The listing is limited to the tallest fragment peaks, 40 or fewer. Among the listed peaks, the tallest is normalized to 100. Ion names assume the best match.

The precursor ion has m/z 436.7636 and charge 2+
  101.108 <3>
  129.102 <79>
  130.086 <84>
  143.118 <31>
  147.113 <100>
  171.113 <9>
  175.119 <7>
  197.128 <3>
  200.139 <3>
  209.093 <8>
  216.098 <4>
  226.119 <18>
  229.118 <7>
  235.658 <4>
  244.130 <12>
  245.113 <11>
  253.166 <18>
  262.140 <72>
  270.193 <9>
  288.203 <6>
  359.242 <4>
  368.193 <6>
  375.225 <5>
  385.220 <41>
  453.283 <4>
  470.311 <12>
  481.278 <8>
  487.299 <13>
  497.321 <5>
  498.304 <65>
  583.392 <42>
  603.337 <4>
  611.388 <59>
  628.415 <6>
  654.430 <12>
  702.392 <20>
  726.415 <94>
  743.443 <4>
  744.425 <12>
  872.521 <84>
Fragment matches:
K immonium 101.108
y1-H2O+ 129.102
y1-NH3+ 130.086
y1+ 147.113
int DI 229.118
y2-H2O+ 244.130
y2-NH3+ 245.113
b2-NH3+ 253.166
y2+ 262.140
b2+ 270.193
b3-NH3+ 368.193
y3+ 375.225
b3+ 385.220
a4+ 470.311
b4-NH3+ 481.278
b4+ 498.304
a5+ 583.392
y5+ 603.337
b5+ 611.388
b6+ 726.415
prec+ 872.521
Ranked matches:
#1 IRDIIDK 90%
#2 LRDIIDK 5%
Leucine and isoleucine cannot be told apart here.
Mods: none; Error: -0.1 ppm

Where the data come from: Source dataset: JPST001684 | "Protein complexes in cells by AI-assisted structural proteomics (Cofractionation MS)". The sample under study is from Bacillus subtilis subsp. subtilis str. 168. Experimental condition: strain: 168. Enzyme: trypsin. The experiment used Q Exactive as its mass spectrometer.